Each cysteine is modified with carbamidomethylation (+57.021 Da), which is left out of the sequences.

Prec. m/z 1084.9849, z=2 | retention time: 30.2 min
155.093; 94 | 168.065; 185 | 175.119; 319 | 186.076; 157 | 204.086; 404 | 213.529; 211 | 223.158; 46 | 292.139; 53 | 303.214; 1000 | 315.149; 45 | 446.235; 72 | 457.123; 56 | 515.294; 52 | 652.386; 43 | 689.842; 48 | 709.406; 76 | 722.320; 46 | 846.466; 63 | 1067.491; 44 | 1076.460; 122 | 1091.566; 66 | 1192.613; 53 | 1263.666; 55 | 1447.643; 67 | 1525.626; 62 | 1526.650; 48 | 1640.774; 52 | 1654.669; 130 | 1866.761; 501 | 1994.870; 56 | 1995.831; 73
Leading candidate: YLCERPSEETMEEPDKR - 90%
Chemical formula: C89H141N25O34S2
Calculated mass: 2167.9514 Da
Explained intensity: 55%
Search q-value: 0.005
Protein: SRCR domain-containing protein (DPMN_026700, A0A9D4LT44)
Ion assignments: 303.214 = y(2), 1866.761 = b(15), 175.119 = y(1), 1654.669 = b(13), 1076.460 = prec-NH3 2+, 1447.643 = y(12), 1525.626 = b(12), 1994.870 = b(16), 515.294 = y(4), 722.320 = b(5)

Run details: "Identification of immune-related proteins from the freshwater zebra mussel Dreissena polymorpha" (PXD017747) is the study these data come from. The sample analysed here came from Dreissena polymorpha. The digest was prepared with trypsin. Spectrometer: Q Exactive HF.